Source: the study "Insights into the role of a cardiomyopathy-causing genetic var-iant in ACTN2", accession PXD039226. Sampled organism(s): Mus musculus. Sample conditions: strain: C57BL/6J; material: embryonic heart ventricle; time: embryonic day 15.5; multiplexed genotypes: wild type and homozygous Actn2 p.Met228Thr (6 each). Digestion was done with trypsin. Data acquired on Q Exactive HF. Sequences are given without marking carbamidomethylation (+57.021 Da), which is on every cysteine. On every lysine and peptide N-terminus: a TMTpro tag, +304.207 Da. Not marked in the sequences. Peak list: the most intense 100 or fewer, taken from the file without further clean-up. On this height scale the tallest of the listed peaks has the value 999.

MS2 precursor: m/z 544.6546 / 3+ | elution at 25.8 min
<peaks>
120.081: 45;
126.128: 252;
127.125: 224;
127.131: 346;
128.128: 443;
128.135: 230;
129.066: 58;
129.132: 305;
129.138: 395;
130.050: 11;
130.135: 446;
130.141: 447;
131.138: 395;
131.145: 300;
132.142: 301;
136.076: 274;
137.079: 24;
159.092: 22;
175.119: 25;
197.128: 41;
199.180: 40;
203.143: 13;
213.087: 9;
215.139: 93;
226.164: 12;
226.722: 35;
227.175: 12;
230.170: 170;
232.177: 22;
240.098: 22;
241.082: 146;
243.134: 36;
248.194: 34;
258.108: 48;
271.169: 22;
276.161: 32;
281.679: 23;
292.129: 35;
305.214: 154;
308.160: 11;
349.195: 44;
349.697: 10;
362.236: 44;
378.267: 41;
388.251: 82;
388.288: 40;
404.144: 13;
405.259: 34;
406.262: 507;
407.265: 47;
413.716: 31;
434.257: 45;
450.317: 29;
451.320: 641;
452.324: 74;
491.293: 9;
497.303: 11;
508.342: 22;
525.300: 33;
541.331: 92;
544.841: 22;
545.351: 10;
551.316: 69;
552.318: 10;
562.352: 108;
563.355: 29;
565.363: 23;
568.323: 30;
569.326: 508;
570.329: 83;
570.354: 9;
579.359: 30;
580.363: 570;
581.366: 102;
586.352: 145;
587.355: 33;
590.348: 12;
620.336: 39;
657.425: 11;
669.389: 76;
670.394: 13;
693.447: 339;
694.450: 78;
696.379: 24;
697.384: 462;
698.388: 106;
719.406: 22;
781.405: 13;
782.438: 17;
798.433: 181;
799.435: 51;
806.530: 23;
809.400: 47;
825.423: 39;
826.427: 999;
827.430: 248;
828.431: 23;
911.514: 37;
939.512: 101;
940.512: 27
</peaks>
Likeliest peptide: TYQEILEK
How sure: very strong
Mods: only the fixed ones; Calculated monoisotopic mass: 1630.9427 Da; Precursor mass error: -0.5 ppm; Share of listed intensity explained: 87%; Bonds covered: 7 of 7; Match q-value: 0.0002; Organism: Mus musculus; Precursor neutral mass: 1630.942 Da
Marked peaks:
126.128 tag reporter
127.125 tag reporter
127.131 tag reporter
128.128 tag reporter
128.135 tag reporter
129.132 tag reporter
129.138 tag reporter
130.135 tag reporter
130.141 tag reporter
131.138 tag reporter
131.145 tag reporter
132.142 tag reporter
136.076 imm Y
137.079 imm Y isotope
199.180 internal IL-CO
215.139 internal EI-CO
226.164 y1 2+
227.175 internal IL
240.098 internal QE-H2O
243.134 internal EI
258.108 internal QE
281.679 y2-H2O 2+
292.129 internal YQ
305.214 cleaved tag
378.267 a1
406.262 b1
407.265 b1 isotope
451.320 y1
452.324 y1 isotope
541.331 a2
551.316 b2-H2O
552.318 b2-H2O isotope
562.352 y2-H2O
563.355 y2-H2O isotope
569.326 b2
570.329 b2 isotope
580.363 y2
581.366 y2 isotope
669.389 a3
670.394 a3 isotope
693.447 y3
694.450 y3 isotope
697.384 b3
698.388 b3 isotope
798.433 a4
799.435 a4 isotope
806.530 y4
809.400 b4-NH3
826.427 b4
827.430 b4 isotope
828.431 b4 2nd isotope
911.514 a5
939.512 b5
940.512 b5 isotope